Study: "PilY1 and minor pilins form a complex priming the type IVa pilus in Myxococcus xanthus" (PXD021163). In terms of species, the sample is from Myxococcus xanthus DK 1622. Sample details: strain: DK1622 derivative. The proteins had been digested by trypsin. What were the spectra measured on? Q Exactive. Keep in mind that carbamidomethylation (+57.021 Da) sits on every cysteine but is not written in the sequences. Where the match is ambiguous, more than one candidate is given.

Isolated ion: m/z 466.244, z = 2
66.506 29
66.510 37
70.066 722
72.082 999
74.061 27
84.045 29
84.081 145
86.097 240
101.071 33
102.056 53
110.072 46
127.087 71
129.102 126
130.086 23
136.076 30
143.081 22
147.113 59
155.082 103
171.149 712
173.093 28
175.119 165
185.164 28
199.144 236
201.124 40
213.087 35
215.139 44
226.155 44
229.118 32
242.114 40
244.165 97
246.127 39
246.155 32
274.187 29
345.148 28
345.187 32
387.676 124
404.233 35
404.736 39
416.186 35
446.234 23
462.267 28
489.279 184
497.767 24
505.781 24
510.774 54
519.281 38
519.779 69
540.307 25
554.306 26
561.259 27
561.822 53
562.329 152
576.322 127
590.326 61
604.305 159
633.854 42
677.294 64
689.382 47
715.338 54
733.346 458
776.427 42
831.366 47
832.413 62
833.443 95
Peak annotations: 175.119: y1 +R; 274.187: y2 +V; 489.279: y5 +GSA; 604.305: y6 +D; 733.346: y7 +E; 832.413: y8 +V; 199.144: b2 +VV; 715.338: y7-H2O; 171.149: a2; 201.124: int. VE-CO; 229.118: int. VE; 72.082: imm. V; 84.045: imm. E-H2O; 102.056: imm. E
Sequence: VVEDGSAVR, probability 0.99
Modified residues: none
Protein match: thymidine phosphorylase (pdp, Q1D0H5)
Protein positions: 299-307
Protein's organism: Myxococcus xanthus
Neutral mass: 930.473 Da